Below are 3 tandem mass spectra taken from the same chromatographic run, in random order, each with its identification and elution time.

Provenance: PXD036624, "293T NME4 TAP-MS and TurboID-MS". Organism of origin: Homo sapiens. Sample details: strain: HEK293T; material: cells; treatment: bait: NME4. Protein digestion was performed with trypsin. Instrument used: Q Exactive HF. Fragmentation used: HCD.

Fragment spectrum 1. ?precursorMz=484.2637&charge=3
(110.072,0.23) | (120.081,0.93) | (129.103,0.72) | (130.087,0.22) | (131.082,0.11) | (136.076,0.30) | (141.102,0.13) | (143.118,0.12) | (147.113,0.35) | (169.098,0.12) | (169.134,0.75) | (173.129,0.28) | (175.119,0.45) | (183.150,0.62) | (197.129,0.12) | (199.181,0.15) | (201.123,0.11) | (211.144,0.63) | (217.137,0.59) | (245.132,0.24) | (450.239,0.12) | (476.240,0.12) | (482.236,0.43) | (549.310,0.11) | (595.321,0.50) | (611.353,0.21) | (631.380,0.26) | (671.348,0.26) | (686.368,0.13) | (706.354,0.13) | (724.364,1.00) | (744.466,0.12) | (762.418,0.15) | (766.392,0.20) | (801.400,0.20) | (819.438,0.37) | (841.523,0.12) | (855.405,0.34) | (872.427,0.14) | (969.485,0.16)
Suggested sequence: ASPLLPAN(+0.98)HVTMAK
Match confidence: confident, 98%
Interpreted peaks: 110.072 (imm(H)) | 129.103 (y1-H2O) | 130.087 (y1-NH3) | 131.082 (a2) | 147.113 (y1) | 201.123 (y2-NH3) | 450.239 (y4) | 476.240 (y9-H2O++) | 549.310 (y5) | 686.368 (y6) | 801.400 (y7) | 855.405 (y8-NH3) | 872.427 (y8) | 969.485 (y9)
RT (min): 25.1

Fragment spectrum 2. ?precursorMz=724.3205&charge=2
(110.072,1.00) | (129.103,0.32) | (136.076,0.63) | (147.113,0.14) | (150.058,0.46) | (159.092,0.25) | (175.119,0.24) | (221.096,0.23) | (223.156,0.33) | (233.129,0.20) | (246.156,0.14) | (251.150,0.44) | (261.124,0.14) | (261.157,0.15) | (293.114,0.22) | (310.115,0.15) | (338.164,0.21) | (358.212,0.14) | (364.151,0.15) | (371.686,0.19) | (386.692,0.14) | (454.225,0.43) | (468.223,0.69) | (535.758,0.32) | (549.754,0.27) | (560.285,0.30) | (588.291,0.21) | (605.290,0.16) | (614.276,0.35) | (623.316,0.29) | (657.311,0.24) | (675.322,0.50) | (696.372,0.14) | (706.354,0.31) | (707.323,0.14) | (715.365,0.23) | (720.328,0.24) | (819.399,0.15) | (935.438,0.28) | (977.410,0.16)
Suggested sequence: HLAEHSPYYEAM
Match confidence: confident, 99%
Interpreted peaks: 110.072 (imm(H)) | 136.076 (imm(Y)) | 150.058 (y1) | 221.096 (y2) | 223.156 (a2) | 233.129 (internal-PY-CO) | 251.150 (b2) | 261.124 (internal-PY) | 293.114 (internal-YE) | 338.164 (b6++) | 364.151 (internal-YEA) | 386.692 (b7++) | 468.223 (b8++) | 549.754 (b9++) | 588.291 (b5) | 614.276 (b10++) | 657.311 (b6-H2O) | 675.322 (b6) | 935.438 (b8)
RT (min): 21.4

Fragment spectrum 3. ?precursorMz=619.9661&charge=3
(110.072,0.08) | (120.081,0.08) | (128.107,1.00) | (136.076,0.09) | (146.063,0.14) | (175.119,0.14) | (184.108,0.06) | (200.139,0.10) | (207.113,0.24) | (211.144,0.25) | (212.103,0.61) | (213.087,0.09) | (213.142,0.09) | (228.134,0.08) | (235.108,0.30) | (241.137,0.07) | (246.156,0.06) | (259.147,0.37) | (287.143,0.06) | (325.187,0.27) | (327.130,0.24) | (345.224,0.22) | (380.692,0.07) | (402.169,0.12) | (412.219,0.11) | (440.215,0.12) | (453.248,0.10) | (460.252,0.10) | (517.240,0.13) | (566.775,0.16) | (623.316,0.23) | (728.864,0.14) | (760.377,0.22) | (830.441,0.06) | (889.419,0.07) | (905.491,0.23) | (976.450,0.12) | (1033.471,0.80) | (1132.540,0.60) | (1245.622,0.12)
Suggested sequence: (+26.02)-IM(+15.99)DPNIVGSEHYDVAR
Match confidence: probable, 90%
Interpreted peaks: 110.072 (imm(H)) | 136.076 (imm(Y)) | 175.119 (y1) | 184.108 (internal-PN-CO) | 200.139 (internal-NI-CO) | 212.103 (internal-PN) | 213.087 (internal-DP) | 228.134 (internal-NI) | 246.156 (y2) | 259.147 (a2) | 287.143 (b2) | 325.187 (internal-PNI) | 327.130 (internal-DPN) | 345.224 (y3) | 380.692 (y6++) | 402.169 (b3) | 440.215 (internal-DPNI) | 460.252 (y4) | 517.240 (y9++) | 566.775 (y10++) | 623.316 (y5) | 728.864 (y13++) | 760.377 (y6) | 889.419 (y7) | 976.450 (y8) | 1033.471 (y9) | 1132.540 (y10) | 1245.622 (y11)
RT (min): 46.0